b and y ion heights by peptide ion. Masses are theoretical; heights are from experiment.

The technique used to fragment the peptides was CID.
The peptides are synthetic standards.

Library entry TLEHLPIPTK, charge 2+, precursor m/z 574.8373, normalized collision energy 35
215.139	12	b(2)
248.160	7	y(2)
334.721	1	y(6)++
344.182	6	b(3)
345.213	93	y(3)
346.192	11	b(6)++
402.734	1	b(7)++
403.250	31	y(7)++
451.261	4	b(8)++
458.297	28	y(4)
467.771	46	y(8)++
481.241	25	b(4)
501.785	4	b(9)++
524.313	12	y(9)++
555.350	100	y(5)
594.325	74	b(5)
668.434	38	y(6)
691.377	6	b(6)
804.461	87	b(7)
805.493	71	y(7)
901.514	4	b(8)
934.536	35	y(8)
1002.562	12	b(9)

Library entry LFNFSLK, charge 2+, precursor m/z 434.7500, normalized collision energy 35
147.113	1	y(1)
260.197	2	y(2)
261.160	23	b(2)
347.229	4	y(3)
375.203	4	b(3)
378.208	3	y(6)++
494.297	10	y(4)
522.271	3	b(4)
608.340	100	y(5)
609.303	32	b(5)
755.409	19	y(6)

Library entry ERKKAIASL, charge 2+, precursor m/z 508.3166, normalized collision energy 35
219.134	13	y(2)
271.674	7	b(4)++
286.151	5	b(2)
290.171	5	y(3)
363.735	13	b(6)++
399.253	80	b(7)++
403.255	7	y(4)
414.246	8	b(3)
442.769	100	b(8)++
443.795	78	y(8)++
474.292	3	y(5)
542.341	12	b(4)
602.387	5	y(6)
613.378	7	b(5)
726.462	27	b(6)
730.482	5	y(7)
797.499	20	b(7)

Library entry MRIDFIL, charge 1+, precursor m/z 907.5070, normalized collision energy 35
288.149	9	b(2)
401.233	5	b(3)
507.281	1	y(4)
516.260	100	b(4)
620.365	5	y(5)
663.328	39	b(5)
776.412	85	b(6)

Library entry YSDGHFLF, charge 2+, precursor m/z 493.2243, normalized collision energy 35
166.086	54	y(1)
251.103	22	b(2)
279.170	11	y(2)
354.143	4	b(6)++
410.685	46	b(7)++
411.693	24	y(7)++
423.151	4	b(4)
426.239	4	y(3)
560.210	7	b(5)
620.319	4	y(5)
707.278	9	b(6)
735.346	50	y(6)
820.362	100	b(7)
822.378	20	y(7)

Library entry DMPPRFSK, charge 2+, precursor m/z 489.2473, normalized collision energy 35
147.113	2	y(1)
234.145	2	y(2)
247.075	5	b(2)
366.214	100	y(6)++
431.734	65	y(7)++
634.367	11	y(5)
731.420	34	y(6)
744.350	3	b(6)
831.382	3	b(7)

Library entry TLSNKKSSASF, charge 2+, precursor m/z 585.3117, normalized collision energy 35
215.139	19	b(2)
253.118	18	y(2)
302.171	2	b(3)
313.661	2	y(6)++
324.155	2	y(3)
411.187	1	y(4)
416.214	2	b(4)
423.738	1	b(8)++
434.730	2	y(8)++
459.256	3	b(9)++
478.246	100	y(9)++
498.219	3	y(5)
502.772	14	b(10)++
534.788	13	y(10)++
544.309	5	b(5)
626.314	20	y(6)
672.404	8	b(6)
754.409	10	y(7)
759.436	5	b(7)
846.468	4	b(8)
868.452	10	y(8)
917.505	12	b(9)
955.484	49	y(9)
1004.537	3	b(10)

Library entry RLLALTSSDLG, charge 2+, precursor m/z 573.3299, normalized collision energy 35
189.123	3	y(2)
270.192	1	b(2)
304.150	1	y(3)
383.277	5	b(3)
391.182	5	y(4)
454.314	6	b(4)
478.214	6	y(5)
479.272	46	b(9)++
535.814	100	b(10)++
567.398	18	b(5)
668.445	13	b(6)
692.346	3	y(7)
755.477	5	b(7)
763.383	2	y(8)
842.509	4	b(8)
957.536	48	b(9)

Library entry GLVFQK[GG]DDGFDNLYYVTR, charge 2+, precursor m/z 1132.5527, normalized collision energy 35
375.235	21	y(3)
417.250	3	b(4)
538.298	84	y(4)
545.308	4	b(5)
701.362	76	y(5)
787.446	24	b(6)
814.446	25	y(6)
860.402	9	y(13)++
902.473	23	b(7)
924.432	12	y(14)++
928.489	76	y(7)
997.966	32	y(15)++
1017.500	47	b(8)
1043.516	56	y(8)
1045.497	3	b(17)++
1047.500	28	y(16)++
1074.521	5	b(9)
1104.042	6	y(17)++
1190.584	19	y(9)
1221.590	16	b(10)
1247.605	100	y(10)
1336.617	26	b(11)
1362.632	54	y(11)
1450.660	7	b(12)
1477.659	92	y(12)
1563.744	24	b(13)
1719.797	44	y(13)
1726.807	30	b(14)
1847.856	6	y(14)
1889.870	16	b(15)
1988.939	14	b(16)
1994.924	5	y(15)

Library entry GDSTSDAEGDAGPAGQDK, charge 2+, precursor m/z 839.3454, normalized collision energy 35
260.088	1	b(3)
262.140	3	y(2)
361.135	2	b(4)
390.198	5	y(3)
429.701	12	y(9)++
447.220	27	y(4)
448.167	10	b(5)
518.257	4	y(5)
522.733	1	y(11)++
563.194	13	b(6)
615.310	48	y(6)
634.231	11	b(7)
659.281	19	y(14)++
672.331	82	y(7)
709.805	24	y(15)++
743.368	68	y(8)
753.321	9	y(16)++
763.274	26	b(8)
810.835	4	y(17)++
820.296	12	b(9)
858.395	25	y(9)
915.417	100	y(10)
935.322	23	b(10)
1006.360	18	b(11)
1044.459	74	y(11)
1063.381	11	b(12)
1115.496	38	y(12)
1160.434	2	b(13)
1230.523	61	y(13)
1231.471	38	b(14)
1317.555	18	y(14)
1416.551	10	b(16)
1531.578	8	b(17)

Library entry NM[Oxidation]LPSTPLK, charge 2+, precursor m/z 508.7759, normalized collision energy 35
262.086	51	b(2)
321.695	2	y(6)++
357.250	12	y(3)
375.170	39	b(3)
451.754	8	y(8)++
458.297	3	y(4)
472.222	3	b(4)
545.329	2	y(5)
559.254	2	b(5)
642.382	100	y(6)
660.302	2	b(6)
755.466	51	y(7)
757.355	1	b(7)
870.439	4	b(8)
902.502	1	y(8)

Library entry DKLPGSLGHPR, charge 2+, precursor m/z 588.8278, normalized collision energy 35
175.119	9	y(1)
244.129	5	b(2)
256.147	2	b(5)++
272.172	19	y(2)
299.663	1	b(6)++
333.688	9	y(6)++
356.205	1	b(7)++
357.213	42	b(3)
362.198	3	y(7)++
384.716	1	b(8)++
409.231	3	y(3)
410.725	20	y(8)++
453.246	8	b(9)++
454.266	5	b(4)
466.252	4	y(4)
467.267	5	y(9)++
501.772	3	b(10)++
511.287	54	b(5)
531.314	7	y(10)++
579.336	23	y(5)
666.368	26	y(6)
723.390	15	y(7)
768.425	2	b(8)
820.442	94	y(8)
905.484	100	b(9)
933.526	3	y(9)
1002.537	19	b(10)